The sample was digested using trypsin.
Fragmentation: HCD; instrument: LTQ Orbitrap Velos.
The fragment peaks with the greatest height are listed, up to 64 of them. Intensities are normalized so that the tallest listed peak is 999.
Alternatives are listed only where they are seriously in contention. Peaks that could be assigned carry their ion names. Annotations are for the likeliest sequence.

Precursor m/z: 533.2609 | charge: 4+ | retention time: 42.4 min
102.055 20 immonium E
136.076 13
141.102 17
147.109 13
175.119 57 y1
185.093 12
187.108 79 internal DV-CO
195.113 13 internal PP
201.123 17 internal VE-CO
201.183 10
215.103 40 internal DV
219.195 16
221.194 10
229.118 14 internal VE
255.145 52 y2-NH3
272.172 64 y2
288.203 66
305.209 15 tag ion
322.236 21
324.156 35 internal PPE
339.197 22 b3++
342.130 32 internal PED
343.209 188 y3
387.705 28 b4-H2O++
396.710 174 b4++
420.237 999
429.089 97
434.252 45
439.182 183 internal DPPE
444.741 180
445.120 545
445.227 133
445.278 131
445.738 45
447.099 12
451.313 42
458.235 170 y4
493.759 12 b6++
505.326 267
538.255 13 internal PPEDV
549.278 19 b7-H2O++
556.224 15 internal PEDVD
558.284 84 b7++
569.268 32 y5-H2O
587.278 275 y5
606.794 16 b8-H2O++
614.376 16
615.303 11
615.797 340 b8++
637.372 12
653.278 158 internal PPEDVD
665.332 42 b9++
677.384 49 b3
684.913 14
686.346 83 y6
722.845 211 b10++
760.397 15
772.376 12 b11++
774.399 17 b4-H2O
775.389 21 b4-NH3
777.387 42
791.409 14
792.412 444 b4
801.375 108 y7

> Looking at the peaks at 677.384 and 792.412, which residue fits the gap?
The distance between the peaks is 115.028, which fits the residue mass of aspartate (D), 115.027.

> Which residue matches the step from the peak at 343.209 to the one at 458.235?
Gap 115.026: aspartate (D), residue mass 115.027.

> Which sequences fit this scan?
[+304.2054]-RTDDPPEDVDVEDAPR
Posterior probability: 0.99